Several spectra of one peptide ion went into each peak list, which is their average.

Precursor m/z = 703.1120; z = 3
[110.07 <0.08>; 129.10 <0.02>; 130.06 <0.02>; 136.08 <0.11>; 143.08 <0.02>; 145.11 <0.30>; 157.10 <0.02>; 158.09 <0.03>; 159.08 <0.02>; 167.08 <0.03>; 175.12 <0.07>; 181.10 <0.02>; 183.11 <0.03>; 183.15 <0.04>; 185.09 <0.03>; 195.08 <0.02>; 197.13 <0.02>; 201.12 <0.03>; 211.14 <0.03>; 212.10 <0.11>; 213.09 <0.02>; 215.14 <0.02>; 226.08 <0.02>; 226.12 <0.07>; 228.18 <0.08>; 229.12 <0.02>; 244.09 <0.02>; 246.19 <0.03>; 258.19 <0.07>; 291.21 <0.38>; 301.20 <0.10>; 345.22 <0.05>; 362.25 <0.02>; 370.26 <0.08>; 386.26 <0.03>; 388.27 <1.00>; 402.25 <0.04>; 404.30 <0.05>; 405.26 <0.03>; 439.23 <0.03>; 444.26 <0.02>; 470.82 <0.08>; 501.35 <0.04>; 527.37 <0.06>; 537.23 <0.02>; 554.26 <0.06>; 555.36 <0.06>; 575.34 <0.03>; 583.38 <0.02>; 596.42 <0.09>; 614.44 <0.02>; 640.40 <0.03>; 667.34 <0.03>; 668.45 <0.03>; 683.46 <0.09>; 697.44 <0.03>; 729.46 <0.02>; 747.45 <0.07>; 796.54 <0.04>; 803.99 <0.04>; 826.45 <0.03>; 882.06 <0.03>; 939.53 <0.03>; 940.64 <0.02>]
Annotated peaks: {"388.27": "y2", "291.21": "y1", "145.11": "tag ion", "596.42": "y4-H2O", "470.82": "b6++", "370.26": "y2-H2O", "258.19": "b1", "226.12": "int(PQ)", "747.45": "b11++", "555.36": "b4", "527.37": "a4", "554.26": "int(PQNVD)", "345.22": "b2", "803.99": "b12++", "501.35": "y3", "183.15": "int(PI-CO)", "211.14": "int(PI)", "882.06": "y13++", "640.40": "b9++", "667.34": "int(PQNVDL)", "167.08": "int(SP-H2O)", "185.09": "int(SP)", "668.45": "b5", "439.23": "int(PQNV)", "575.34": "y9-H2O++", "201.12": "int(DL-CO)", "697.44": "precursor-NH3+++", "157.10": "int(SP-CO)", "614.44": "y4", "940.64": "b6", "583.38": "b8++", "229.12": "int(DL)", "729.46": "y5"}
Likeliest peptide: [iTRAQ4plex]-LSPIIK[iTRAQ4plex]PQNVDLIPK[iTRAQ4plex] (confidence 99%)
Modifications: an iTRAQ 4-plex tag on the N-terminus, an iTRAQ 4-plex tag on K6 and an iTRAQ 4-plex tag on K15
Elemental formula: C90[13C]9H171N22[15N]3O24
Explained intensity: 70%
Bond coverage: 12 of 14
Order taken from the database: P3-I4, P7-Q8

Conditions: The biological material was derived from Plasmodium falciparum. The spectra were recorded with HCD fragmentation.